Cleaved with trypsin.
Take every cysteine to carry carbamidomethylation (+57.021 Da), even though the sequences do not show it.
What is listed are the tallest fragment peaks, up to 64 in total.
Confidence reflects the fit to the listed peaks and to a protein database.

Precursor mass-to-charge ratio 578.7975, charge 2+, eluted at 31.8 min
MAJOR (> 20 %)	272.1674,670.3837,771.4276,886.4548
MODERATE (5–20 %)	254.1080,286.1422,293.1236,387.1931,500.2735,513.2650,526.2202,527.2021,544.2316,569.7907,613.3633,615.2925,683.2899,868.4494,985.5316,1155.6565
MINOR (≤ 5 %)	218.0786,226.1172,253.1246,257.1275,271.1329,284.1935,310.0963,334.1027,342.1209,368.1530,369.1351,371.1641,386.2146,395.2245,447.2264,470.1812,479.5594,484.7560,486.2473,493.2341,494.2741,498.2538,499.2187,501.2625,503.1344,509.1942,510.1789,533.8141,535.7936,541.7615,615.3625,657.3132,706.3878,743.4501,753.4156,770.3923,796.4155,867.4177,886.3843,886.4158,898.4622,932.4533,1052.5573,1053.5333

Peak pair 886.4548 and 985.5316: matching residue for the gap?
The residue matching the gap of 99.0768 is valine (V), residue mass 99.0684.

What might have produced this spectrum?
#1 NGVDTGILDPR, very high

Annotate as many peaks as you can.
253.1246 b3-18, 254.1080 b3-17, 271.1329 b3, 272.1674 y2, 284.1935 internal GIL, 368.1530 b4-18, 369.1351 b4-17, 386.2146 y7^2, 387.1931 y3, 470.1812 b5-17, 484.7560 y9-17^2, 500.2735 y4, 513.2650 y10-17^2, 526.2202 b6-18, 527.2021 b6-17, 544.2316 b6, 569.7907 precursor-18^2, 613.3633 y5, 657.3132 b7, 670.3837 y6, 753.4156 y7-18, 770.3923 b8, 771.4276 y7, 867.4177 b9-18, 868.4494 y8-18, 886.4548 y8, 985.5316 y9